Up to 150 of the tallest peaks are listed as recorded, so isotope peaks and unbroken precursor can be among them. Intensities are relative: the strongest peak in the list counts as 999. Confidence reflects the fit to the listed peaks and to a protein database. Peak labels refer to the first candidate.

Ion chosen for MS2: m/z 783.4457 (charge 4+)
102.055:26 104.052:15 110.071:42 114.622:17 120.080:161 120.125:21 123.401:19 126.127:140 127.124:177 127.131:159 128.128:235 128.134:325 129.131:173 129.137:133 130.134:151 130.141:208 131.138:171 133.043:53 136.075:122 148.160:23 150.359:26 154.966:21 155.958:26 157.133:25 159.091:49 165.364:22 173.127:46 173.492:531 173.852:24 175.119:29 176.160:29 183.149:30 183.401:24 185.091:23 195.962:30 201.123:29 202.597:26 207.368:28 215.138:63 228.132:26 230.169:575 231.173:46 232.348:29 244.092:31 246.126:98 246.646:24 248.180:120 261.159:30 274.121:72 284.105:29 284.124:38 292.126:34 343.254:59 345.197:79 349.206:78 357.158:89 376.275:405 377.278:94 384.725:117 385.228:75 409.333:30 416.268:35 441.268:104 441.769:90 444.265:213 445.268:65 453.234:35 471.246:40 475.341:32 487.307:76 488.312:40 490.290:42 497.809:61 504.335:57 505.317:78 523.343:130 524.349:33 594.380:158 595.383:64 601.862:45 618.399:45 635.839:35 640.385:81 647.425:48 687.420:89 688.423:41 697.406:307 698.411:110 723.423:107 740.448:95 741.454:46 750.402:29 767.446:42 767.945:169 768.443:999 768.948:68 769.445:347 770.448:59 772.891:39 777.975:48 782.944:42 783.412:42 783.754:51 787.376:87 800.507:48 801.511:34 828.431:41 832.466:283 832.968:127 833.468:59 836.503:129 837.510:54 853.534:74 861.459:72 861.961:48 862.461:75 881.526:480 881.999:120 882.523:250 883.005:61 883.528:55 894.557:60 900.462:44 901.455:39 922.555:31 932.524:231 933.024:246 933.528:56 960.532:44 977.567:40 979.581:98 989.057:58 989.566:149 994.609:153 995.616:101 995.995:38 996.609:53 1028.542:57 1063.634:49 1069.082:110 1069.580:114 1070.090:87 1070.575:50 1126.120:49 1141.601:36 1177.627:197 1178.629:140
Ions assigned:
- y1, 376.275
- y2, 523.343
- y3, 594.380
- y4, 723.423
- y5, 836.503
- y8, 1177.627
- y9++, 767.945
- y10++, 832.466
- y11++, 881.999
- y12++, 932.524
- y13++, 989.057
- y14++, 1069.082
- b1, 345.197
- b2, 444.265
- b4, 640.385
- b5, 697.406
- b6, 768.443
- b7, 881.526
- b8, 994.609
- b14++, 977.567
- a2, 416.268
- a6, 740.448
- a7, 853.534
- internal TV-CO, 173.127
- internal TV, 201.123
- internal IT, 215.138
- internal VGA, 228.132
- internal IC[Carbamidomethyl]-CO, 246.126
- internal IC[Carbamidomethyl], 274.121
- internal EK[TMT6plex], 487.307
- internal TVEK[TMT6plex], 687.420
- E immonium, 102.055
- F immonium, 120.080
- C(cam) immonium, 133.043
- intact tag, 230.169
- reporter, 126.127
- reporter, 127.124
- reporter, 127.131
- reporter, 128.128
- reporter, 128.134
- reporter, 129.131
- reporter, 129.137
- reporter, 130.134
- reporter, 130.141
- reporter, 131.138
- intact tag M+1, 231.173
- y1 M+1, 377.278
- b2 M+1, 445.268
- internal EK[TMT6plex] M+1, 488.312
- y2 M+1, 524.349
- y3 M+1, 595.383
- internal TVEK[TMT6plex] M+1, 688.423
- b5 M+1, 698.411
- a6 M+1, 741.454
- b6 M+1, 769.445
- b6 M+2, 770.448
- y10++ M+1, 832.968
- y10++ M+2, 833.468
- y5 M+1, 837.510
- b7 M+1, 882.523
- b7 M+2, 883.528
- y12++ M+1, 933.024
- y12++ M+2, 933.528
- b8 M+1, 995.616
- y14++ M+1, 1069.580
- y14++ M+2, 1070.090
- y8 M+1, 1178.629
Sequence: [TMT6plex]-DVPVGAIIC[Carbamidomethyl]ITVEK[TMT6plex]PEDIEAFK[TMT6plex] (prob. 0.99)
Chemical formula: C134[13C]12H239N28[15N]3O41S; Theoretical neutral mass: 3129.7604 Da; Bond coverage: 18 of 21; Residues the ladder does not order: P3-V4, P15-D17

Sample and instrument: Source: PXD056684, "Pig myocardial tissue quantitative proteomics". Taxon: Sus scrofa domesticus. The sample: strain: Large White; material: myocardial tissue. Digestion of the proteins employed trypsin. Tandem mass spectra were obtained on Orbitrap Fusion by means of HCD fragmentation.